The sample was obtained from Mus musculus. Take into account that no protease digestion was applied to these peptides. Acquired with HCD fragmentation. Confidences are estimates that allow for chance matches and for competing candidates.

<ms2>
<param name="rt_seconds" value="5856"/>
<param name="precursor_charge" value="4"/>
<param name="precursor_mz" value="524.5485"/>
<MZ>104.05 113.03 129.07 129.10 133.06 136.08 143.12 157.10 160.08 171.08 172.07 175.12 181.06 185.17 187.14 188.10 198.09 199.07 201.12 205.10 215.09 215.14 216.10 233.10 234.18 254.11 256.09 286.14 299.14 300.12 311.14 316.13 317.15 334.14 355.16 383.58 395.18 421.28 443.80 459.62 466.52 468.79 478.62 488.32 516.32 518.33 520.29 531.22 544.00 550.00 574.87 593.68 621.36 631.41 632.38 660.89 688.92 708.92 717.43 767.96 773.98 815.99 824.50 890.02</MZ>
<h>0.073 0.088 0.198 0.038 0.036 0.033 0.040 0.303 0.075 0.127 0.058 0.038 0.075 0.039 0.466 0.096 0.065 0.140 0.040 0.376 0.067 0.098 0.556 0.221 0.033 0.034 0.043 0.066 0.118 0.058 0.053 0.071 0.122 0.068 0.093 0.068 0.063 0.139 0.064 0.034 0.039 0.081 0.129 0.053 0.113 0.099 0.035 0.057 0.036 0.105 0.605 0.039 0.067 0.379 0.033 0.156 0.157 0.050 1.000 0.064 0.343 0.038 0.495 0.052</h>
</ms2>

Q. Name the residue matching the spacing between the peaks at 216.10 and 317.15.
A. The observed gap, 101.05, agrees with the residue mass of threonine (T), 101.05.

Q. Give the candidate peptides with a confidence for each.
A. {"TNTMTLGDIVYKRVSKRI": "99%"}

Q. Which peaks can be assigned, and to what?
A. 717.43 [y12 2+], 574.87 [y9 2+], 216.10 [b2], 824.50 [y14 2+], 187.14 [TL-CO internal], 631.41 [y10 2+], 205.10 [TM-CO internal], 773.98 [y13 2+], 233.10 [TM internal], 688.92 [y11 2+], 199.07 [b2-NH3], 421.28 [y10 3+], 478.62 [y12 3+], 317.15 [b3], 299.14 [b3-H2O], 516.32 [y13 3+], 550.00 [y14 3+], 215.14 [TL internal], 188.10 [a2], 104.05 [imm. M], 316.13 [TMT-H2O internal], 383.58 [y9 3+], 334.14 [TMT internal], 215.09 [TM-H2O internal], 286.14 [LGD internal], 198.09 [b2-H2O], 443.80 [y7 2+], 300.12 [b3-NH3], 531.22 [b5-H2O], 890.02 [y15 2+], 708.92 [y12-NH3 2+], 593.68 [y15 3+], 815.99 [y14-NH3 2+], 520.29 [parent-NH3 4+], 459.62 [y11 3+], 136.08 [imm. Y]

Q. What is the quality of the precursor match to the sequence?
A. The m/z calculates to 524.5478, so the error is +1.4 ppm.